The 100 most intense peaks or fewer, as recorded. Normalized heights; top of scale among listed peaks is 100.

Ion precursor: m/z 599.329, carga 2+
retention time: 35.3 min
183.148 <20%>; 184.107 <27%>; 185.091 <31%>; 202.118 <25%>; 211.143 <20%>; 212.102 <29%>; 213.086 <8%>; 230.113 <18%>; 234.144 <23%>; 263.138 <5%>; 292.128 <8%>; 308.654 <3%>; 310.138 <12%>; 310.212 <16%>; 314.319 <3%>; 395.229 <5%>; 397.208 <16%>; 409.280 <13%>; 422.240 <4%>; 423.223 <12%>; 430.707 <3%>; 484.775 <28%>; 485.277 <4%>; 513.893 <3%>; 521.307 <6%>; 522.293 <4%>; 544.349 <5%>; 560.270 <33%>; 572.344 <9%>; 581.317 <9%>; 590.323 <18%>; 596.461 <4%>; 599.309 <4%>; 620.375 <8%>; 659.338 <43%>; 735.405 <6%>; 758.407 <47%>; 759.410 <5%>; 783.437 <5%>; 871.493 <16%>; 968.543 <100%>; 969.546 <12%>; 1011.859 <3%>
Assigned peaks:
968.543,y8
758.407,y6
659.338,y5
560.270,y4
212.102,b2-H2O
484.775,y8 2+
202.118,a2
234.144,y2
211.143,int(PL)
183.148,int(PL-CO)
230.113,b2
590.323,parent-H2O 2+
310.212,int(PLV)
397.208,y3
871.493,y7
409.280,int(PLVV)
310.138,b3-NH3
423.223,b4-NH3
969.546,y8 M+1
572.344,int(PLVVY)
213.086,b2-NH3
620.375,b6-H2O
735.405,int(PLVVYY)
521.307,b5-H2O
263.138,int(VY)
783.437,b7-H2O
759.410,y6 M+1
522.293,b5-NH3
422.240,b4-H2O
485.277,y8 2+ M+1
Candidates:
1) QTPLVVYYSK (0.99)
Mods: none; Molecular formula: C57H88N12O16; Monoisotopic mass: 1196.6441 Da; Explained intensity: 84%; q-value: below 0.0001; Taxon: Chaetomium thermophilum; Measured neutral mass: 1196.643 Da; Order taken from the database: Q1-T2, S9-K10

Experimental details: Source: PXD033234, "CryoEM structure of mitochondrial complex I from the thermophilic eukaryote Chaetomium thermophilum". Species sampled: Thermochaetoides thermophila. Experimental condition: material: purified mitochondrial complex I. The proteins were cleaved with trypsin. Fragmentation: HCD; instrument: Orbitrap Fusion Lumos.